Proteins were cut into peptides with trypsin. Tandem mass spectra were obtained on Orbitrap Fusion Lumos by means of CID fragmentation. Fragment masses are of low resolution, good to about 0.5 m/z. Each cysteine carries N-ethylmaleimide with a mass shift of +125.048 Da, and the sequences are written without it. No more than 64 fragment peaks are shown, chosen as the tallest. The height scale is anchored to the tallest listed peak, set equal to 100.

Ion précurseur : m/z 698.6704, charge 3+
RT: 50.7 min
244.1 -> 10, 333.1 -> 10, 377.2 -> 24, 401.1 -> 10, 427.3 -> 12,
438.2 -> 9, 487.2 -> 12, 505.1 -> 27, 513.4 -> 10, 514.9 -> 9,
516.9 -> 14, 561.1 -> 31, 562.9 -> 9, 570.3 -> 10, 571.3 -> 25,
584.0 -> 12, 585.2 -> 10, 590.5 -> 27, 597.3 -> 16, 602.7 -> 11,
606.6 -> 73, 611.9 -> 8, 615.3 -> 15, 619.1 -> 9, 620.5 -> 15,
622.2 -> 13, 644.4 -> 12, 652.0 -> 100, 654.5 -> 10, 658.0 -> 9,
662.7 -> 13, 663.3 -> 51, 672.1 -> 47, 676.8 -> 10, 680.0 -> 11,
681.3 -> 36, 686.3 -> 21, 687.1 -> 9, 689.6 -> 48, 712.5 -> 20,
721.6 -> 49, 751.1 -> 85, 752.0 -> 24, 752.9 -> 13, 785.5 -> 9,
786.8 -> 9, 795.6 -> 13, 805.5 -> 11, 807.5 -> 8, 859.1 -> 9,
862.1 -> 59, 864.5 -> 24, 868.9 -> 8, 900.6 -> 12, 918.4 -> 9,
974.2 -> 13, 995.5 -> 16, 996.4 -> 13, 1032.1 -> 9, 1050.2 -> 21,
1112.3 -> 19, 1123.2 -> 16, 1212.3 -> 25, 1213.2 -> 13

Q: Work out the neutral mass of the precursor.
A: That works out to 2092.989 Da: (m/z − 1.00728) × 3.

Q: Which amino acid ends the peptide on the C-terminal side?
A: Lysine [K].

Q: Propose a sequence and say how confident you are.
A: EEVDTRNEADALVFQTEK
P(correct): 0.99

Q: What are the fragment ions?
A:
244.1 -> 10 ?, 333.1 -> 10 ?, 377.2 -> 24 ?, 401.1 -> 10 ?, 427.3 -> 12 ?,
438.2 -> 9 ?, 487.2 -> 12 b8 2+ or y4-H2O, 505.1 -> 27 y4, 513.4 -> 10 ?, 514.9 -> 9 ?,
516.9 -> 14 ?, 561.1 -> 31 y10 2+, 562.9 -> 9 ?, 570.3 -> 10 ?, 571.3 -> 25 ?,
584.0 -> 12 ?, 585.2 -> 10 ?, 590.5 -> 27 ?, 597.3 -> 16 ?, 602.7 -> 11 ?,
606.6 -> 73 b11-H2O 2+ or y16-H2O 3+, 611.9 -> 8 ?, 615.3 -> 15 ?, 619.1 -> 9 ?, 620.5 -> 15 ?,
622.2 -> 13 ?, 644.4 -> 12 ?, 652.0 -> 100 y5, 654.5 -> 10 ?, 658.0 -> 9 ?,
662.7 -> 13 ?, 663.3 -> 51 b12-H2O 2+, 672.1 -> 47 b12 2+, 676.8 -> 10 ?, 680.0 -> 11 ?,
681.3 -> 36 ?, 686.3 -> 21 ?, 687.1 -> 9 ?, 689.6 -> 48 ?, 712.5 -> 20 ?,
721.6 -> 49 b13 2+, 751.1 -> 85 y6, 752.0 -> 24 y6 M+1, 752.9 -> 13 ?, 785.5 -> 9 ?,
786.8 -> 9 ?, 795.6 -> 13 b14 2+, 805.5 -> 11 ?, 807.5 -> 8 ?, 859.1 -> 9 b15 2+,
862.1 -> 59 ?, 864.5 -> 24 ?, 868.9 -> 8 y15 2+, 900.6 -> 12 ?, 918.4 -> 9 y16 2+ or y8-NH3,
974.2 -> 13 ?, 995.5 -> 16 ?, 996.4 -> 13 ?, 1032.1 -> 9 ?, 1050.2 -> 21 y9,
1112.3 -> 19 ?, 1123.2 -> 16 ?, 1212.3 -> 25 ?, 1213.2 -> 13 ?

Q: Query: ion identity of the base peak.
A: The ion at m/z 652.0 is y5, corresponding to the last 5 residues (FQTEK), charge 1+.

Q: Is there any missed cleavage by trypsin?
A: Yes: after R6 (1 in all).

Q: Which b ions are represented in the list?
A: b12, b13, b14 and b15.